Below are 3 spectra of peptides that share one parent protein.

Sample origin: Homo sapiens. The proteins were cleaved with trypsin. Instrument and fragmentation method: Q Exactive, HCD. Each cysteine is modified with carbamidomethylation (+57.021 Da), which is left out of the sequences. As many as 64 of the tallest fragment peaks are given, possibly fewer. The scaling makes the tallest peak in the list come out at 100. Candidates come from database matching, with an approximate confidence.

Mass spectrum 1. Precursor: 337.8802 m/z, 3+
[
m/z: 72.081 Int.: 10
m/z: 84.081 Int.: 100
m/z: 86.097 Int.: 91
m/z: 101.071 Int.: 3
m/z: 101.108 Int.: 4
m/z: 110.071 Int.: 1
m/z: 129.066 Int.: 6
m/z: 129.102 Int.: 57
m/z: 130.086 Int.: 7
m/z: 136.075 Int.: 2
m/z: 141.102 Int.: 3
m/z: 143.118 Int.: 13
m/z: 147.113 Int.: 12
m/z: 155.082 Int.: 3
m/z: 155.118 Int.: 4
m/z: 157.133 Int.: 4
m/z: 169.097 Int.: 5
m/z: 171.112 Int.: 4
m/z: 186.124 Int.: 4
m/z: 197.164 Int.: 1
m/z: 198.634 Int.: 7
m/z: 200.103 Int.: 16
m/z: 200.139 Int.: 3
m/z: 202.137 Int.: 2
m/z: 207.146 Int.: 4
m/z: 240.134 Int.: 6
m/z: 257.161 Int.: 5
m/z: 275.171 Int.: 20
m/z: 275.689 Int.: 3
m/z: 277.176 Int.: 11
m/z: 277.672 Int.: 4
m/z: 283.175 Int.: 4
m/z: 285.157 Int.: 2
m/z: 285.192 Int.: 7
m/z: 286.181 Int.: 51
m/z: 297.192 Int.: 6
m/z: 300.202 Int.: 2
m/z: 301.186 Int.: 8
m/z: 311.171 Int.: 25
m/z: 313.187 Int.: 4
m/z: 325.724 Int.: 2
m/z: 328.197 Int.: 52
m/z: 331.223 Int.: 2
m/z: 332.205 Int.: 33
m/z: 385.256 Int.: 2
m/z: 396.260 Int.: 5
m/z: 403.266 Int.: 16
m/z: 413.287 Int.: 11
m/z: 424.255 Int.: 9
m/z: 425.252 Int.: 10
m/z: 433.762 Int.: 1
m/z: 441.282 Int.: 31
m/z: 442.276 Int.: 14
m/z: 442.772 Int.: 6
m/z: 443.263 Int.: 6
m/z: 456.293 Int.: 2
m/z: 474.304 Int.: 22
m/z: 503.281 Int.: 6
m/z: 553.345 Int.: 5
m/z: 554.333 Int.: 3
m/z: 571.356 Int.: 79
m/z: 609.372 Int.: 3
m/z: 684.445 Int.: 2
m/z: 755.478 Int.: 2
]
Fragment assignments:
84.08 imm K-NH3
86.10 imm L/I
101.07 int(GA-CO)
101.11 a1
129.07 int(GA)
129.10 y1-H2O
130.09 y1-NH3
147.11 y1
169.10 b2-NH3
186.12 b2
200.10 int(GAA)
200.14 y2-H2O
202.14 y4^2
240.13 b3-NH3
257.16 b3
275.17 y3
286.18 y6^2
297.19 int(PAK)
300.20 a4
311.17 b4-NH3
313.19 int(GAAI)
328.20 b4
332.21 p-NH3^3
385.26 y4-H2O
403.27 y4
413.29 a5
424.26 b5-NH3
425.25 int(PAKGA)
433.76 y10-NH3^2
441.28 b5
442.28 y10^2
474.30 y5
554.33 y6-NH3
571.36 y6
609.37 b7
684.45 y7
755.48 y8
Top hit: KGAAIPAKGAK
Conf.: 0.90

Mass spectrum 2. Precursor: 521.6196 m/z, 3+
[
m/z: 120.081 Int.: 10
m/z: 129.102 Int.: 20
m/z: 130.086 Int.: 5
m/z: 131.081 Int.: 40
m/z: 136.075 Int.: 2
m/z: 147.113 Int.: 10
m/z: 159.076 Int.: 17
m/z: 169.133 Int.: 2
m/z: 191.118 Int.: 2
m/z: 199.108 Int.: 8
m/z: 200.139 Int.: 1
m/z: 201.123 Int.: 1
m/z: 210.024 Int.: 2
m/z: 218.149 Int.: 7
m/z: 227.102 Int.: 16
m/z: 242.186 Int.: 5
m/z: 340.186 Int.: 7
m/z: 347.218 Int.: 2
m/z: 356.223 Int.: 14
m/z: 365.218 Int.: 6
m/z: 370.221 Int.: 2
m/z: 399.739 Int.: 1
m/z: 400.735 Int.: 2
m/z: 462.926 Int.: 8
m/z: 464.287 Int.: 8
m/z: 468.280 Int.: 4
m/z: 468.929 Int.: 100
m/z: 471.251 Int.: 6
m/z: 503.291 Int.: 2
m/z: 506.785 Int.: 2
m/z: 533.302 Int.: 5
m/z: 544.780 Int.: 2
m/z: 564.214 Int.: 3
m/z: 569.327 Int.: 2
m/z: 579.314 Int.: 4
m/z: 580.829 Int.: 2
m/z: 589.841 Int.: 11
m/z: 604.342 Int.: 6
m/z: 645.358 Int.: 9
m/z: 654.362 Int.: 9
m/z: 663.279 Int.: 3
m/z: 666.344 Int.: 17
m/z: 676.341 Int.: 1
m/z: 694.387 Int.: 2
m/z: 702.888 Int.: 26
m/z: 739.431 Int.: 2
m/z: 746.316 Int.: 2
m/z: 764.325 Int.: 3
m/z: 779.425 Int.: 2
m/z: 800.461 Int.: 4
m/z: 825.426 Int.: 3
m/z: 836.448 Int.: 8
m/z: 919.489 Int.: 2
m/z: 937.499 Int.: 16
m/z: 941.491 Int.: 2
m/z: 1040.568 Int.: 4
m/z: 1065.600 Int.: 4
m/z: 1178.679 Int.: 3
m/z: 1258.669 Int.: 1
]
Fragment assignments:
120.08 imm F
129.10 y1-H2O
130.09 y1-NH3
131.08 a2
147.11 y1
159.08 b2
199.11 int(PE-CO)
200.14 y2-H2O
201.12 y2-NH3
218.15 y2
227.10 int(PE)
242.19 int(LK)
340.19 int(PEL)
365.22 y3
464.29 y4
468.28 int(PELK)
468.93 y13^3
533.30 y10^2
569.33 int(PELKT)
579.31 y5
589.84 y11^2
645.36 y12-H2O^2
654.36 y12^2
666.34 y6
702.89 y13^2
779.43 y7
836.45 y8
919.49 y9-H2O
937.50 y9
1065.60 y10
1178.68 y11
Top hit: SAPELKTGISDVFAK
Conf.: 0.99

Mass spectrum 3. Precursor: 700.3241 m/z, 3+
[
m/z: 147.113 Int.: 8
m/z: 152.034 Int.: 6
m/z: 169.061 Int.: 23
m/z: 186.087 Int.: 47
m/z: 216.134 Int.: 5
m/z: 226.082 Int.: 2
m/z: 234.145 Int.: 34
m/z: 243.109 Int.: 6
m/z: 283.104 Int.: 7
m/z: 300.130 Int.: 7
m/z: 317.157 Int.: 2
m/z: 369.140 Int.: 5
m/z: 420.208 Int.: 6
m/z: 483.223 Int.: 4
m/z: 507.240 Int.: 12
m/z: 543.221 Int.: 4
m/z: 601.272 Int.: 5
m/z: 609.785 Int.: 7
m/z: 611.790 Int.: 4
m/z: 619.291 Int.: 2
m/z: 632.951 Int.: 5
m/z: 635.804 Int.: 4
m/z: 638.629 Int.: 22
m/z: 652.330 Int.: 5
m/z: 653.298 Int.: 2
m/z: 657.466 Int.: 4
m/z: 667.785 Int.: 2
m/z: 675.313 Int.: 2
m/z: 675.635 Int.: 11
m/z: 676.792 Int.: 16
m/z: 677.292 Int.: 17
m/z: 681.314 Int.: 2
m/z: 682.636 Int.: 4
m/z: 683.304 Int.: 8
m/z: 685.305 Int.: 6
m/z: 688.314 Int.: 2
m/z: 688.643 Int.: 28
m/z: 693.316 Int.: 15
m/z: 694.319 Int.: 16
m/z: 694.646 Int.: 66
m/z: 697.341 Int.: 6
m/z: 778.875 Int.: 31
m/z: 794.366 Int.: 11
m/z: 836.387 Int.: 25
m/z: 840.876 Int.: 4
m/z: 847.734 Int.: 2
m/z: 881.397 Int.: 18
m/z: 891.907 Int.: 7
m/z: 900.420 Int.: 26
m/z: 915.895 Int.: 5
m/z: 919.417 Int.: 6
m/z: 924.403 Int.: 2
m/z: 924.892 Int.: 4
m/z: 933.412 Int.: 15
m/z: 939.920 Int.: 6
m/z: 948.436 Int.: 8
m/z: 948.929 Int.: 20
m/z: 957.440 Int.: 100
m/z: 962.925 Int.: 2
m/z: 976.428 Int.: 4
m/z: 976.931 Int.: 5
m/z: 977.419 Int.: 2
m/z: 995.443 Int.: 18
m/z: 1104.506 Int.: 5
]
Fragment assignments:
147.11 y1
169.06 b2-NH3
186.09 b2
216.13 y2-H2O
234.15 y2
243.11 int(QN)
283.10 b3-NH3
300.13 b3
420.21 y4
507.24 y5
543.22 b5
601.27 b11-NH3^2
609.79 b11^2
619.29 y12^2
638.63 y17^3
653.30 b12^2
675.31 y6-H2O
681.31 y18^3
693.32 y6
694.32 p-H2O^3
694.65 p-NH3^3
697.34 y13^2
778.88 y14^2
794.37 y7
836.39 y15^2
881.40 y8
891.91 y16-NH3^2
900.42 y16^2
924.40 b17-H2O^2
924.89 b17-NH3^2
933.41 b17^2
948.44 y17-H2O^2
948.93 y17-NH3^2
957.44 y17^2
976.43 b9
976.93 b18^2
995.44 y9
1104.51 b10
Top hit: GQNQDYRGGKNSTWSGESK
Conf.: 0.99

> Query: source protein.
Nucleolin (NCL, P19338).

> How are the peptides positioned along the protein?
KGAAIPAKGAK (125-135), SAPELKTGISDVFAK (319-333), GQNQDYRGGKNSTWSGESK (468-486).

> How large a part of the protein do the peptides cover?
45 of 710 residues (6%).